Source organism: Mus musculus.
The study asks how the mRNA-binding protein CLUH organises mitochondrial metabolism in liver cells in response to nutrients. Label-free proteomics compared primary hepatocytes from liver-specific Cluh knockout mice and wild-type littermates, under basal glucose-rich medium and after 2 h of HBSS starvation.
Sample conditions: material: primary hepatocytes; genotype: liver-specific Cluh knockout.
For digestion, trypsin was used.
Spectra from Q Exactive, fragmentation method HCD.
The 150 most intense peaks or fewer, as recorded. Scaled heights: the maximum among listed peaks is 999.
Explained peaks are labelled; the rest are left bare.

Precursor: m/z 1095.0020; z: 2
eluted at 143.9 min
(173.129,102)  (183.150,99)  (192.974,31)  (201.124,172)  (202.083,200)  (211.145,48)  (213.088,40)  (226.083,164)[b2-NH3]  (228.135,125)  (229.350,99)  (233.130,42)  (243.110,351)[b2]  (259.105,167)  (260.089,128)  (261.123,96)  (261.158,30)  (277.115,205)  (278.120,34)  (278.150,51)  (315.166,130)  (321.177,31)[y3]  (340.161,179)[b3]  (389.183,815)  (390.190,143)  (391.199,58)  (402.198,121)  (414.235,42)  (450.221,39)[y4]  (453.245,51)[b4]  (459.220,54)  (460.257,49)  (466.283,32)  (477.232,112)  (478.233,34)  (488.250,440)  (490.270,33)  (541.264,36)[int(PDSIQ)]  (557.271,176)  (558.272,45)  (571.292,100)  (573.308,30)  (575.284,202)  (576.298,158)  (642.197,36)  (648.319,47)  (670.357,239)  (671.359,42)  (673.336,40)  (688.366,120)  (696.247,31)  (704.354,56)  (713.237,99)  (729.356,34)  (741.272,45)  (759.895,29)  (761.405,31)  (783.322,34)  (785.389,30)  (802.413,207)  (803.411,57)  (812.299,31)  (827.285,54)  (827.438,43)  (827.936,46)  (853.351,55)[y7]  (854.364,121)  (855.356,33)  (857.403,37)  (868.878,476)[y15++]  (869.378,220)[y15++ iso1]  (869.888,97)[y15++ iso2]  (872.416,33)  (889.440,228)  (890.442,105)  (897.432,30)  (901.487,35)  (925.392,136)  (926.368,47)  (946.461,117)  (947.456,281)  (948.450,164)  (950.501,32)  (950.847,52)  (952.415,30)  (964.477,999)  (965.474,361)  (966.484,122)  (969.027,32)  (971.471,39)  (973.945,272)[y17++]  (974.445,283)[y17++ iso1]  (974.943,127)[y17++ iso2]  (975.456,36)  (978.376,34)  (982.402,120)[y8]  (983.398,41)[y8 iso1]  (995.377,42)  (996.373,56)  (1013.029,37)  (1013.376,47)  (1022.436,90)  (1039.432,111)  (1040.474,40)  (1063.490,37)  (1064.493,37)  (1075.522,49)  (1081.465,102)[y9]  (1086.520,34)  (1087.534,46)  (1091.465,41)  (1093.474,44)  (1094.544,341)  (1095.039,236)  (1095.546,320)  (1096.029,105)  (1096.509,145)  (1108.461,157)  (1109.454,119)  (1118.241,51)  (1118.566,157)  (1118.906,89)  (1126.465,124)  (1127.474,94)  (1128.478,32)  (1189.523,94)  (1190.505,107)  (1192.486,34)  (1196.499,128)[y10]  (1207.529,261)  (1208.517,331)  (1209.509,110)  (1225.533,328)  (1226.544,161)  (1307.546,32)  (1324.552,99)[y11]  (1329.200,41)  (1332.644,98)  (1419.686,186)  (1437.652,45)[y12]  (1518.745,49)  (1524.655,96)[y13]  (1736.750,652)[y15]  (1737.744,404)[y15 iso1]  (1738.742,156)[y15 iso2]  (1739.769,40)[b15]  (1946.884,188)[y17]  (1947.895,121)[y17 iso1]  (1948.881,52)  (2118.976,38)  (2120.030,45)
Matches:
#1 NQPLPDSIQDVEC(+57.02)GWESSK [90%]
Modifications: carbamidomethylation on C13; Molecular formula: C92H141N25O35S; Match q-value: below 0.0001; Observed mass: 2187.989 Da